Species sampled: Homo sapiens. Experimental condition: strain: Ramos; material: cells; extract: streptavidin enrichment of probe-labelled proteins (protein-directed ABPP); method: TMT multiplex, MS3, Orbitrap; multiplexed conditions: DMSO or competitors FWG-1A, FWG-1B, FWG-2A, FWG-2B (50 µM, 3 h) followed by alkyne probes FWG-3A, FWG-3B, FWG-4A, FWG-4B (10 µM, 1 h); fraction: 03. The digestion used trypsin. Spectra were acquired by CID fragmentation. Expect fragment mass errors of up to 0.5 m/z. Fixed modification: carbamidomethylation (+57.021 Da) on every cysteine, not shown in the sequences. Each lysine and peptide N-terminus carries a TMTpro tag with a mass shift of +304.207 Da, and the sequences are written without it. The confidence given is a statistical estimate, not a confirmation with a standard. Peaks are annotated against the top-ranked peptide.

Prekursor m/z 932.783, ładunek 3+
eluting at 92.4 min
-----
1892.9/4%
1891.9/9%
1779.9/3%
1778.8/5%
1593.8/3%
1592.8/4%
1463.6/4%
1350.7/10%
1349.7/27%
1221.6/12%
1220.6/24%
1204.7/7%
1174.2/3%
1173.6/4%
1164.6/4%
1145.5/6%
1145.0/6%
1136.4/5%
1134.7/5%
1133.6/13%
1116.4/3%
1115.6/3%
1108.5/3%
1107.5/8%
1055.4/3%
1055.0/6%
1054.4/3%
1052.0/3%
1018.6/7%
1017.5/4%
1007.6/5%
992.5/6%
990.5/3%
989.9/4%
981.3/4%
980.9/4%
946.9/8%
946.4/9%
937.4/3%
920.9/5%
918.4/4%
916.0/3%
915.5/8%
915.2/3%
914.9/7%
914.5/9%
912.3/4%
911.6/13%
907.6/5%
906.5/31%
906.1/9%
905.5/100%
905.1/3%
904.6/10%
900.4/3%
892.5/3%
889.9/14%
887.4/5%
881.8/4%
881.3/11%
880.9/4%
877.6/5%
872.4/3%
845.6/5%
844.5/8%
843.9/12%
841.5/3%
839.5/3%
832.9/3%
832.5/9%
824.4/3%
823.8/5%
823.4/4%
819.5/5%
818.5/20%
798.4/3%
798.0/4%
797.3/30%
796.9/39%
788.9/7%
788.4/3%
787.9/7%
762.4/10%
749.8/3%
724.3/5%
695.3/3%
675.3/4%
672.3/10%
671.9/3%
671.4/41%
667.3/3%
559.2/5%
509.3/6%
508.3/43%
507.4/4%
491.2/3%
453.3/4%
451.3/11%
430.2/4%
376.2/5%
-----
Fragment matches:
m/z 451.3: y1+ +K
m/z 508.3: y2+ +G
m/z 671.4: y3+ +Y
m/z 818.5: y4+ +M[Oxidation]
m/z 905.5: y5+ +S
m/z 453.3: y5++
m/z 1018.6: y6+ +I
m/z 1133.6: y7+ +D
m/z 1204.7: y8+ +A
m/z 376.2: b1+ +A
m/z 762.4: b5+
m/z 877.6: b6+ +D
m/z 992.5: b7+ +D
m/z 1107.5: b8+ +D
m/z 1220.6: b9+ +I
m/z 1349.7: b10+ +E
m/z 1463.6: b11+ +N
m/z 1592.8: b12+ +E
m/z 796.9: b12++
m/z 832.5: b13++ +A
m/z 1778.8: b14+ +D
m/z 889.9: b14++
m/z 1891.9: b15+ +I
m/z 946.4: b15++
m/z 1173.6: b19++
m/z 1115.6: y7-H2O+
m/z 787.9: b12-H2O++
m/z 881.3: b14-H2O++ or b14-NH3++
m/z 509.3: y2+ isotope
m/z 819.5: y4+ isotope
m/z 1108.5: b8+ isotope
m/z 1134.7: y7+ isotope
m/z 1221.6: b9+ isotope
m/z 1350.7: b10+ isotope
m/z 1593.8: b12+ isotope
m/z 1779.9: b14+ isotope
m/z 1892.9: b15+ isotope
Candidates, best first:
- ADTGLDDDIENEADISM[Oxidation]YGK (prob. 99%)
Calculated monoisotopic mass: 2795.3304 Da
Share of listed intensity explained: 59%
Bond coverage: 16 of 19
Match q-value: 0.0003
Organism: Homo sapiens
Order not shown by the fragments: D2-L5